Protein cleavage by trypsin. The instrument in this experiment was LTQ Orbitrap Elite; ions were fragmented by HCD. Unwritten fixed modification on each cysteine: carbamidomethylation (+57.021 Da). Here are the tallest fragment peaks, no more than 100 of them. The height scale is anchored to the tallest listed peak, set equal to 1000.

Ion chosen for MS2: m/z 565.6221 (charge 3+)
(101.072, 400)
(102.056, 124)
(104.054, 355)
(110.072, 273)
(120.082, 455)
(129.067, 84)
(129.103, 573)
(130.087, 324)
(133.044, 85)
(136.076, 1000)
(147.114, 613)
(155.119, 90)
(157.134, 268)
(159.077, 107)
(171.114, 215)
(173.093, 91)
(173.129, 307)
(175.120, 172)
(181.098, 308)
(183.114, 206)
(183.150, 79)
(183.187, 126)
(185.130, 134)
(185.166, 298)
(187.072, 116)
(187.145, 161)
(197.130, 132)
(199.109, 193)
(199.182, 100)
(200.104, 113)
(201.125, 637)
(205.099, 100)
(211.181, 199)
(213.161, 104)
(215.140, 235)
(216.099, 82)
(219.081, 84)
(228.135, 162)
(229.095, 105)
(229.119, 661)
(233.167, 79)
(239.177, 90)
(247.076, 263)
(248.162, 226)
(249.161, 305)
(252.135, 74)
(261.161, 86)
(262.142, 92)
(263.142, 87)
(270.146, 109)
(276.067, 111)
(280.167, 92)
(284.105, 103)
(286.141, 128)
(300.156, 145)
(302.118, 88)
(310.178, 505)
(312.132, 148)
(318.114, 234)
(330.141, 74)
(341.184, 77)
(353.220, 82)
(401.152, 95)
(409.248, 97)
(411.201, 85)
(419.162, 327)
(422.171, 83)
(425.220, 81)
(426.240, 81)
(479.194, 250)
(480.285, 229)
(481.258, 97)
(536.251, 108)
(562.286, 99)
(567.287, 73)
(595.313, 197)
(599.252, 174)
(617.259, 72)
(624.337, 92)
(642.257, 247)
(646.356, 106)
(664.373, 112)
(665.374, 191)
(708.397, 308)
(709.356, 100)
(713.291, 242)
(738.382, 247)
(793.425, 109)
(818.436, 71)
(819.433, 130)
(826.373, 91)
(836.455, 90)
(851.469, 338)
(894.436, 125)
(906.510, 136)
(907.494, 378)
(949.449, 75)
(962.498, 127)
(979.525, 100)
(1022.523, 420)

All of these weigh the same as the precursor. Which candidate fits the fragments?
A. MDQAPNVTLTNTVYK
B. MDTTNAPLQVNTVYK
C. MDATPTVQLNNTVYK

The answer is C.

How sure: secure
Peak identities:
| m/z | ion |
|---|---|
| 147.114 | y1 |
| 310.178 | y2 |
| 409.248 | y3 |
| 624.337 | y5 |
| 738.382 | y6 |
| 851.469 | y7 |
| 426.240 | y7²⁺ |
| 979.525 | y8 |
| 247.076 | b2 |
| 318.114 | b3 |
| 419.162 | b4 |
| 617.259 | b6 |
| 129.103 | y1-H2O |
| 130.087 | y1-NH3 |
| 962.498 | y8-NH3 |
| 481.258 | y8-H2O²⁺ |
| 401.152 | b4-H2O |
| 599.252 | b6-H2O |
| 826.373 | b8-H2O |
| 219.081 | a2 |
| 252.135 | int. ATP-H2O |
| 270.146 | int. ATP |
| 300.156 | int. TPT |
| 312.132 | int. NNT-H2O |
| 330.141 | int. NNT |
| 101.072 | imm. Q |
| 104.054 | imm. M |
| 136.076 | imm. Y |